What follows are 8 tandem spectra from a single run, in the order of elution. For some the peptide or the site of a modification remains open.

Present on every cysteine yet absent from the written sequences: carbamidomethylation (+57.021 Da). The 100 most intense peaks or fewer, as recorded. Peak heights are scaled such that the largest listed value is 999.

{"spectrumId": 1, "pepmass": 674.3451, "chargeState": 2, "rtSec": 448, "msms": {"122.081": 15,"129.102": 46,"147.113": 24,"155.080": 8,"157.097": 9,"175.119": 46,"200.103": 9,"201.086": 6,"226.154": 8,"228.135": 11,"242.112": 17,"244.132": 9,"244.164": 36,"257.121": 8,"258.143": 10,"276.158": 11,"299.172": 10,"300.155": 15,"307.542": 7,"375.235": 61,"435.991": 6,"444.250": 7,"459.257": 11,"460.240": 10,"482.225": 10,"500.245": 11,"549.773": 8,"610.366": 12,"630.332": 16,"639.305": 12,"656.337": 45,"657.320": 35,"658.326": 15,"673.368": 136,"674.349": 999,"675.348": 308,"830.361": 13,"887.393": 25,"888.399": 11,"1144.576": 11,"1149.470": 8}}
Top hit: not identified
Precursor neutral mass: 1346.676 Da

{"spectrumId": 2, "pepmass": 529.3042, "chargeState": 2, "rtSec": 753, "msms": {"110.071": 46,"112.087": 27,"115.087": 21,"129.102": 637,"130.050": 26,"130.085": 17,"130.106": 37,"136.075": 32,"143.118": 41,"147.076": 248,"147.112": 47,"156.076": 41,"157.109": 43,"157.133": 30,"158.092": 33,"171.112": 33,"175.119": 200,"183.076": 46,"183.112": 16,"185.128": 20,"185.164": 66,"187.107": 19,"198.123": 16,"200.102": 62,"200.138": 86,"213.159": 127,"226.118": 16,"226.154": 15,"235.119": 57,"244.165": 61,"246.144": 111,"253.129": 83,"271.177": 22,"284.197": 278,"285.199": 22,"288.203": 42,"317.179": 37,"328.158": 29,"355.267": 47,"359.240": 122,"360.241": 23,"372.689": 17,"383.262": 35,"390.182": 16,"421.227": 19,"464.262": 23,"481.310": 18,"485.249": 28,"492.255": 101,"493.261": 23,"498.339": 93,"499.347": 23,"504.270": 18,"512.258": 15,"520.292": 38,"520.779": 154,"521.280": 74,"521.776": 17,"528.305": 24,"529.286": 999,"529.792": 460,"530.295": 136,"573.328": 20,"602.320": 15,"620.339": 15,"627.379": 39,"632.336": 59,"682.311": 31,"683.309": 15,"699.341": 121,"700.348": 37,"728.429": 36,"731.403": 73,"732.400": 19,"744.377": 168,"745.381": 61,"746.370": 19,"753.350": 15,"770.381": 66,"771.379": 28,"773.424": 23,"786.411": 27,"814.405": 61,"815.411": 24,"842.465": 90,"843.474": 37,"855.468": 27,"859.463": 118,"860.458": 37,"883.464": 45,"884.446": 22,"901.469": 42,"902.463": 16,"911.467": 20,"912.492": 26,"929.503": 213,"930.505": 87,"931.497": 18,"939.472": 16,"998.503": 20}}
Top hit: KSNTEPIIR - 0.98
Chemical formula: C45H80N14O15; Theoretical neutral mass: 1056.5928 Da; Bond coverage: 7 of 8; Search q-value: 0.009; Precursor neutral mass: 1056.594 Da
Fragment annotation:
112.087  immonium R-NH3
157.109  y1-H2O
158.092  y1-NH3
175.119  y1
198.123  b2-H2O
271.177  y2-NH3
288.203  y2
481.310  y4-NH3
498.339  y4
499.347  y4 iso1
520.292  precursor-H2O^2
627.379  y5
728.429  y6
842.465  y7
843.474  y7 iso1
929.503  y8
930.505  y8 iso1
Apparently also in the isolation window: RQAEVDAIR [z=2] - y3 359.240, b4 485.249, b6 699.341, b7 770.381, b8 883.464, y8 901.469

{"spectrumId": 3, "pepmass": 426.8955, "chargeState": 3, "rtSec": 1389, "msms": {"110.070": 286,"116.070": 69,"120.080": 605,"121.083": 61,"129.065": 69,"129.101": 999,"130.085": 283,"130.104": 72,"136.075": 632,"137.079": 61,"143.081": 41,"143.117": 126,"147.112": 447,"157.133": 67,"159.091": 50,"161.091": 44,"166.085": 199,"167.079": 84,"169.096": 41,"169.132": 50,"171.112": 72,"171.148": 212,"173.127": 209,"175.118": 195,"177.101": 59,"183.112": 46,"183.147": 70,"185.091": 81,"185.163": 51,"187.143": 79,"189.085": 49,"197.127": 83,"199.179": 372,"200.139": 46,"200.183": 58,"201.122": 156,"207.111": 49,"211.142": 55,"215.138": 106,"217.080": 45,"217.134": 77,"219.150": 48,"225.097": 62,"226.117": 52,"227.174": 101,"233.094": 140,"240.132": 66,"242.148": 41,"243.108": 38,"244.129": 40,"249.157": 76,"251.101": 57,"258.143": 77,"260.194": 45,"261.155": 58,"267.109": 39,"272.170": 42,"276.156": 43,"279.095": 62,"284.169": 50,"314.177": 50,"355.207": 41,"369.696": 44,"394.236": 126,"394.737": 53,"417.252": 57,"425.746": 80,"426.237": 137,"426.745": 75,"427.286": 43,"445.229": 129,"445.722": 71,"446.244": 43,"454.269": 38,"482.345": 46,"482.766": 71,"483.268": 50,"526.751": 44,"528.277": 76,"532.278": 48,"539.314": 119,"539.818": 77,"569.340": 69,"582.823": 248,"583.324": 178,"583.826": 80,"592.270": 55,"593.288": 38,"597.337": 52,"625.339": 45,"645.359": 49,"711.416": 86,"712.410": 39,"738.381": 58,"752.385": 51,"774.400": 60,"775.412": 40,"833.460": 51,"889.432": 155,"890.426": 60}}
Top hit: no reliable match
Precursor neutral mass: 1277.665 Da

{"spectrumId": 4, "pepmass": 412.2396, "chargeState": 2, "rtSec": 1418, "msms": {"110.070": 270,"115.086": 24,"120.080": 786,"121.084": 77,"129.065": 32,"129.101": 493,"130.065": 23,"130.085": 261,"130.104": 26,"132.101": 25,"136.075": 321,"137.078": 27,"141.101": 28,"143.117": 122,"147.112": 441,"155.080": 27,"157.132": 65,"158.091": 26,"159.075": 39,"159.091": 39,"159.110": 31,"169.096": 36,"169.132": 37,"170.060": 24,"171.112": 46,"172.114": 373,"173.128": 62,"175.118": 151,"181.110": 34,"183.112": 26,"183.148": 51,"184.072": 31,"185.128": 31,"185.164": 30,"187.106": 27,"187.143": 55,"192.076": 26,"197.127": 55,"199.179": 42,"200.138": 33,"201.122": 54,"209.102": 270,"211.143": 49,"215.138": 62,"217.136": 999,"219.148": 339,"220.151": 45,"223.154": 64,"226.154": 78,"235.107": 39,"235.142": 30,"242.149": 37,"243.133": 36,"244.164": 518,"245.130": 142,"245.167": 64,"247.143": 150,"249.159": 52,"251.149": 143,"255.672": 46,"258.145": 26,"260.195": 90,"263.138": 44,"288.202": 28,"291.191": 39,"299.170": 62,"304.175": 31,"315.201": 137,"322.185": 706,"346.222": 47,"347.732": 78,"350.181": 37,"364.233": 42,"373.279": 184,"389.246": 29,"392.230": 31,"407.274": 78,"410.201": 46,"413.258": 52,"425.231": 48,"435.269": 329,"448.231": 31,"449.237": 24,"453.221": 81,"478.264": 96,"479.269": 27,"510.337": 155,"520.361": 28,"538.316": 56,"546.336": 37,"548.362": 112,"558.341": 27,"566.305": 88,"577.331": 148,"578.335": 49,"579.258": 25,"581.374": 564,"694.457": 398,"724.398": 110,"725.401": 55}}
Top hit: VFVYAPK - 0.95
Chemical formula: C42H62N8O9; Theoretical neutral mass: 822.4640 Da; Bond coverage: 6 of 6; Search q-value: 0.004; Precursor neutral mass: 822.465 Da
Fragment annotation:
120.080  immonium F
121.084  immonium F iso1
129.101  y1-H2O
130.085  y1-NH3
130.104  y1-H2O iso1
136.075  immonium Y
137.078  immonium Y iso1
147.112  y1
219.148  a2
220.151  a2 iso1
226.154  y2-H2O
244.164  y2
245.167  y2 iso1
247.143  b2
315.201  y3
478.264  y4
479.269  y4 iso1
577.331  y5
578.335  y5 iso1
724.398  y6
725.401  y6 iso1

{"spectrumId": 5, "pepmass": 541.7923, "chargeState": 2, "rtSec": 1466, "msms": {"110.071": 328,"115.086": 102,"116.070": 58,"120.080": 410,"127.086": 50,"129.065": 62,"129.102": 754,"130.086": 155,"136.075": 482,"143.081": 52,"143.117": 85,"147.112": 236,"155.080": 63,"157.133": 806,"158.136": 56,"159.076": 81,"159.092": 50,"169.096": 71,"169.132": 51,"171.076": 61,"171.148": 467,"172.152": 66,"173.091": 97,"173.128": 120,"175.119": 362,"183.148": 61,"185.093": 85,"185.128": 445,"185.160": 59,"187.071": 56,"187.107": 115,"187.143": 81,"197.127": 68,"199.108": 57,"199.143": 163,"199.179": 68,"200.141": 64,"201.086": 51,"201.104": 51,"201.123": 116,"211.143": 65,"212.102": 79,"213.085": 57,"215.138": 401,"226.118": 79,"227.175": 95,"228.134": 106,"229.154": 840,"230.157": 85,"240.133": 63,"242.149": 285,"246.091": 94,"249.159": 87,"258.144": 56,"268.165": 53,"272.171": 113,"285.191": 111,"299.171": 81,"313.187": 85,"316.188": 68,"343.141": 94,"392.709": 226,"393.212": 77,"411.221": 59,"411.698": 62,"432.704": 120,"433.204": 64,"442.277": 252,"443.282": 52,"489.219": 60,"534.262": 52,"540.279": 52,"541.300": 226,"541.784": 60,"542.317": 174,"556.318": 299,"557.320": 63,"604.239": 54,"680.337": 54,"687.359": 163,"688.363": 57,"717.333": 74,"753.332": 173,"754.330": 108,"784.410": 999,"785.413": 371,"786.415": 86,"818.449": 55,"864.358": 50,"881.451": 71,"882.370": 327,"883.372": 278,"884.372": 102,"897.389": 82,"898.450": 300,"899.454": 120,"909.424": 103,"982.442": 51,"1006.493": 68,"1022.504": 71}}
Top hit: ALNPMNPVAR - 0.95
Chemical formula: C46H79N15O13S; Theoretical neutral mass: 1081.5702 Da; Bond coverage: 6 of 9; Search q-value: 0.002; Precursor neutral mass: 1081.570 Da
Fragment annotation:
157.133  a2
158.136  a2 iso1
175.119  y1
185.128  b2
268.165  internal-PVA
299.171  b3
343.141  internal-NPM
392.709  y7^2
393.212  y7^2 iso1
442.277  y4
443.282  y4 iso1
556.318  y5
557.320  y5 iso1
687.359  y6
688.363  y6 iso1
784.410  y7
785.413  y7 iso1
786.415  y7 iso2
898.450  y8
899.454  y8 iso1

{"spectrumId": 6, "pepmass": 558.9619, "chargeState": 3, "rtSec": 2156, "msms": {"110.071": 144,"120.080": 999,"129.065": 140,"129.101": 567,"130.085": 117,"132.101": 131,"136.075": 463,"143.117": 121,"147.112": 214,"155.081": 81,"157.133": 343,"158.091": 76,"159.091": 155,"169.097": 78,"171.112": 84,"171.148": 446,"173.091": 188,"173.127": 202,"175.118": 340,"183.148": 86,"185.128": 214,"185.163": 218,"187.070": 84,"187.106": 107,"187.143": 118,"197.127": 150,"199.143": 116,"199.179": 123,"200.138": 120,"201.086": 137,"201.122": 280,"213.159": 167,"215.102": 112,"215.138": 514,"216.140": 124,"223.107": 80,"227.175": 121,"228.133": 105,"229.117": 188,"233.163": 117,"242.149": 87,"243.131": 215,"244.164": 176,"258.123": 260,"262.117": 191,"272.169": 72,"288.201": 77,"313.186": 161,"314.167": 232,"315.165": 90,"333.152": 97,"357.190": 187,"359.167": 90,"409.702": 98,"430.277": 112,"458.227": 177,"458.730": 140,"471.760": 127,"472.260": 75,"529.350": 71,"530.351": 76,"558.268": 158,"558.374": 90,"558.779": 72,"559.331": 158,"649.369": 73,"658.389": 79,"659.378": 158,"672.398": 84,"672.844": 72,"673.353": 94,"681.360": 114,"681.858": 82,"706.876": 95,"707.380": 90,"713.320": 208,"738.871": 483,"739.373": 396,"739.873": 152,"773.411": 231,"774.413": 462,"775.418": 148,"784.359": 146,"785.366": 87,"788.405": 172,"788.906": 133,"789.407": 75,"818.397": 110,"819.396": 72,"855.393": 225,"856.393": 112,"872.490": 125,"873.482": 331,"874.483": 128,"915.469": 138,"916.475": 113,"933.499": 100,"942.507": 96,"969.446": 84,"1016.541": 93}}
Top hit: no confident match
Precursor neutral mass: 1673.864 Da

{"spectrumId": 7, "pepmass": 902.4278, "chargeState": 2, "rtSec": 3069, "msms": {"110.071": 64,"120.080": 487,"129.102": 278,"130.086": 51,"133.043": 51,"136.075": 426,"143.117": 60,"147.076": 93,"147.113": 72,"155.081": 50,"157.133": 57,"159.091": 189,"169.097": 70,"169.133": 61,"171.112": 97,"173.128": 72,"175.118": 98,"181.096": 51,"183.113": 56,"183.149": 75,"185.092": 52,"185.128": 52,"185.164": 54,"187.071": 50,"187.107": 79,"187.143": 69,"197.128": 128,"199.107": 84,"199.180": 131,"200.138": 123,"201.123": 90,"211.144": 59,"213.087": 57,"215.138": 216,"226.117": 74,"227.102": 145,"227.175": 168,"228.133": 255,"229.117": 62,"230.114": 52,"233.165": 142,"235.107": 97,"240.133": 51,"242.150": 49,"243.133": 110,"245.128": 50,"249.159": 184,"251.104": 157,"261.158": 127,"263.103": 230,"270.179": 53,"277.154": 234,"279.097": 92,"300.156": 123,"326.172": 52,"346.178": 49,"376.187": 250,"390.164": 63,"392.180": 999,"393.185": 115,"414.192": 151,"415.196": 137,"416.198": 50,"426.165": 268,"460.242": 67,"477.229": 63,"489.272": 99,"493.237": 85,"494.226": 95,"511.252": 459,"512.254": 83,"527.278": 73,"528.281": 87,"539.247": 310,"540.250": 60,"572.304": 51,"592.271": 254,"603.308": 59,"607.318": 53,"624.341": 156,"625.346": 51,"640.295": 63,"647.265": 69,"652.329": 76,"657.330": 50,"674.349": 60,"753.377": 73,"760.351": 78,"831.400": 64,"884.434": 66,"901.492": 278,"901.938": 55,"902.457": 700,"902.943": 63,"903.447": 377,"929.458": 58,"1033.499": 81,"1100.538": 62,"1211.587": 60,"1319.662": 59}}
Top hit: no reliable match
Precursor neutral mass: 1802.841 Da

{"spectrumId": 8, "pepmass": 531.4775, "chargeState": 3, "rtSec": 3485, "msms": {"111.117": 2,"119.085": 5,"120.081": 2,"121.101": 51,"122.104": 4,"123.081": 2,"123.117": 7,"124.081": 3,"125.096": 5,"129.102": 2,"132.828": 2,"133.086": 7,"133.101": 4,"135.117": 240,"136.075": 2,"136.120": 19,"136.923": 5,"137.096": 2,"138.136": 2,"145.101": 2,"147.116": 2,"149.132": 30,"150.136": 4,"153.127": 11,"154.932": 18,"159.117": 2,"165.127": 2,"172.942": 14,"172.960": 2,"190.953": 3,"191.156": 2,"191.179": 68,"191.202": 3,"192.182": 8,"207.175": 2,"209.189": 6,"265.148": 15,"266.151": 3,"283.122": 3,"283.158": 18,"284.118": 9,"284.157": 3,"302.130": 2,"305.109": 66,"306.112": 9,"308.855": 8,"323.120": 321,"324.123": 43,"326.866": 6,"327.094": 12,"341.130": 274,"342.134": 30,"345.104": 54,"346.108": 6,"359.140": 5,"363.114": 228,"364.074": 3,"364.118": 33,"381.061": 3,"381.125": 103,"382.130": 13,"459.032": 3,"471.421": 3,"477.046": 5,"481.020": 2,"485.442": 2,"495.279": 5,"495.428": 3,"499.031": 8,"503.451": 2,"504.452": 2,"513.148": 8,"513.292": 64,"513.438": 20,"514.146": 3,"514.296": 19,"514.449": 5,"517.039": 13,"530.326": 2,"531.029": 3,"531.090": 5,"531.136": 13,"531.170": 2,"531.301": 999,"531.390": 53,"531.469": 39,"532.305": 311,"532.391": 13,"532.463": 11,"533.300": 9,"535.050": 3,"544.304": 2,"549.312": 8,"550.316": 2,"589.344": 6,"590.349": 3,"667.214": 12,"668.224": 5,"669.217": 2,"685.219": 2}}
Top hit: no reliable match
Precursor neutral mass: 1591.411 Da

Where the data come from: Recorded for this sample: organism: human gut metagenome; material: feces (ex vivo cultured gut microbiota). Enzymatic digestion was performed using trypsin. Spectra from Orbitrap Exploris 480, fragmentation method HCD.